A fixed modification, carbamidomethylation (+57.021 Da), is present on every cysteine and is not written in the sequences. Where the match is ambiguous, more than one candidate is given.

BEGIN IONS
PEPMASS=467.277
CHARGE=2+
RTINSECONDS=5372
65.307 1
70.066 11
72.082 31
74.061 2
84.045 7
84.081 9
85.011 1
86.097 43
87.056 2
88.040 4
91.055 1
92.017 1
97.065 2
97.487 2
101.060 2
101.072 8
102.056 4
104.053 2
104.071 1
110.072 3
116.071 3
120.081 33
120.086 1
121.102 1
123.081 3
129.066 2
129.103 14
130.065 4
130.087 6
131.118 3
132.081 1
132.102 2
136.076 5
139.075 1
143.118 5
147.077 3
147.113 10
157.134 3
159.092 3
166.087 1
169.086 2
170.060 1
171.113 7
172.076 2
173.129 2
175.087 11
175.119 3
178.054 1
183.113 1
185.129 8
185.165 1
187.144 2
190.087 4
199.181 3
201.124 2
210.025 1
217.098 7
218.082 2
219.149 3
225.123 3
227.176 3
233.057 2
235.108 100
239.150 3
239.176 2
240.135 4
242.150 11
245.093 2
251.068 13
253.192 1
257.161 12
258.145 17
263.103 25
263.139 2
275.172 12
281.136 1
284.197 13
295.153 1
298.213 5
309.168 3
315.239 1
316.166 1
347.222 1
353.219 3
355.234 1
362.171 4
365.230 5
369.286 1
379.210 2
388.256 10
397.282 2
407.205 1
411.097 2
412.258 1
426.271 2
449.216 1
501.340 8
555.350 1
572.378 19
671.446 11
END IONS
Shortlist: {"DFVAILQK": "possible, 50%", "DFVALLQK": "possible, 50%"}
The sequence fits with Ile and with Leu.
Neutral mass: 932.539 Da
Labelled peaks for the leading candidate:
y1: 147.113
y2: 275.172
y3: 388.256
y4: 501.340
y5: 572.378
y6: 671.446
b2: 263.103
b3: 362.171
y1-18: 129.103
y1-17: 130.087
y2-18: 257.161
y2-17: 258.145
y5-17: 555.350
b2-18: 245.093
a1: 88.040
a2: 235.108
VA-28 internal: 143.118
AI-28 internal: 157.134
VA internal: 171.113
AI internal: 185.129
IL-28 internal: 199.181
IL internal: 227.176
LQ internal: 242.150
VAI internal: 284.197
AIL internal: 298.213
ILQ internal: 355.234
VAIL internal: 397.282
AILQ internal: 426.271
imm V: 72.082
imm Q-17: 84.045
imm K-17: 84.081
imm L/I: 86.097
imm Q: 101.072
imm F: 120.081

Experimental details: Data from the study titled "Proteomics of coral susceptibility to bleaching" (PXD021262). The sample: organism: Montipora capitata; material: coral tissue and skeletal matrix. Digestion of the proteins employed trypsin. Run on Q Exactive, fragmented with HCD.